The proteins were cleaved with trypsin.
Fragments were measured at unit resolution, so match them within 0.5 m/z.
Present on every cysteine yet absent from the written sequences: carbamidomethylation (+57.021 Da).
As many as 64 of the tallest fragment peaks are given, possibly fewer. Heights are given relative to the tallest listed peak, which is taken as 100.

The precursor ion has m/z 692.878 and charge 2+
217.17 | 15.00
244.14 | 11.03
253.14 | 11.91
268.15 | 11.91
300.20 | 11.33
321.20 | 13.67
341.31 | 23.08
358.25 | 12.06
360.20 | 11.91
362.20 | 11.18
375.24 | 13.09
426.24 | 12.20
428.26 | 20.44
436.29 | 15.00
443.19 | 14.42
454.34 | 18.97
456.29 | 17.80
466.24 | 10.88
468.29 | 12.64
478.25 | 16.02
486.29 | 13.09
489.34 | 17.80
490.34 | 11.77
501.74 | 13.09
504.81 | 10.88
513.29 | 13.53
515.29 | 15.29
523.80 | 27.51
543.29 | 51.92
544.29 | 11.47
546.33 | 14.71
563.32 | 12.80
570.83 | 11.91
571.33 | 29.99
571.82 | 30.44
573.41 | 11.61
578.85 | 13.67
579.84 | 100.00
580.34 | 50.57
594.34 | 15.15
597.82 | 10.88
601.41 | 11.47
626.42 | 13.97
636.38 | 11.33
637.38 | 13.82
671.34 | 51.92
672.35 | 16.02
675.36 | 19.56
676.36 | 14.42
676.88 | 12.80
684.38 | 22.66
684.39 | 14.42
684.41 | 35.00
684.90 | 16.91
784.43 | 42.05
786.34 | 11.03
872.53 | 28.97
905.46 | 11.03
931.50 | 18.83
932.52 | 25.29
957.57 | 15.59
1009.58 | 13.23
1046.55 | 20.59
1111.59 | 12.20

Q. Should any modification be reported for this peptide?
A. No, none.

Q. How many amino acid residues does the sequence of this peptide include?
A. It has 12 residues.

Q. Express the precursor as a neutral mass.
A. Multiplying (m/z − 1.00728) by 2 gives a neutral mass of 1383.741 Da.

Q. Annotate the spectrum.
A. 428.26 is y(4); 543.29 is y(5) +D; 671.34 is y(6) +Q; 784.43 is y(7) +L; 931.50 is y(8) +F; 466.24 is y(8)(2+); 579.84 is y(10)(2+) +LN; 636.38 is y(11)(2+) +I; 454.34 is b(4); 601.41 is b(5) +F; 957.57 is b(8) +LQD; 217.17 is y(2)-17; 436.29 is b(4)-18; 573.41 is a(5); 544.29 is y(5) iso1; 672.35 is y(6) iso1

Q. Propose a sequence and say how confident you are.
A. LILNFLQDHGSK [probable, 90%]

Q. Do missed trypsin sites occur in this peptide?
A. None present.

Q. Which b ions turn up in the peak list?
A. b4, b5 and b8.

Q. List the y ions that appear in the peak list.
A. y4, y5, y6, y7, y8, y10 and y11.

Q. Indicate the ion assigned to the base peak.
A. m/z 579.84 = y(10)(2+); the last 10 residues (LNFLQDHGSK), charge 2+.